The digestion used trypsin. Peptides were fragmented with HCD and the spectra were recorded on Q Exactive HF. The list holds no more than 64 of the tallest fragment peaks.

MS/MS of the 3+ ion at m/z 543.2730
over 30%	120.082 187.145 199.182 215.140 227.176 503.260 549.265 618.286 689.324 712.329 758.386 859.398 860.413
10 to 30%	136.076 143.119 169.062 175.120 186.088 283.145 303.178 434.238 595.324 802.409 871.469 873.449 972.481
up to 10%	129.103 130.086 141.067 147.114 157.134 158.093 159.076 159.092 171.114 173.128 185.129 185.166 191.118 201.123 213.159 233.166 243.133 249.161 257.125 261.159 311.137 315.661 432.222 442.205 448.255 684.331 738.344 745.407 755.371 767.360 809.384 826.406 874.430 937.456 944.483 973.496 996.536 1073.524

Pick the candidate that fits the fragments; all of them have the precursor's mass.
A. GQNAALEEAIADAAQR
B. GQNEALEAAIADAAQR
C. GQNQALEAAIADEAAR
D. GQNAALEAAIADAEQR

D, namely GQNAALEAAIADAEQR.

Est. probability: 90%
Annotation:
| m/z | ion |
|---|---|
| 158.093 | a2 |
| 169.062 | b2-17 |
| 175.120 | y1 |
| 186.088 | b2 |
| 257.125 | internal-NAA |
| 303.178 | y2 |
| 432.222 | y3 |
| 442.205 | b5 |
| 503.260 | y4 |
| 618.286 | y5 |
| 684.331 | b7 |
| 689.324 | y6 |
| 738.344 | b8-17 |
| 755.371 | b8 |
| 802.409 | y7 |
| 809.384 | b9-17 |
| 826.406 | b9 |
| 873.449 | y8 |
| 944.483 | y9 |
| 1073.524 | y10 |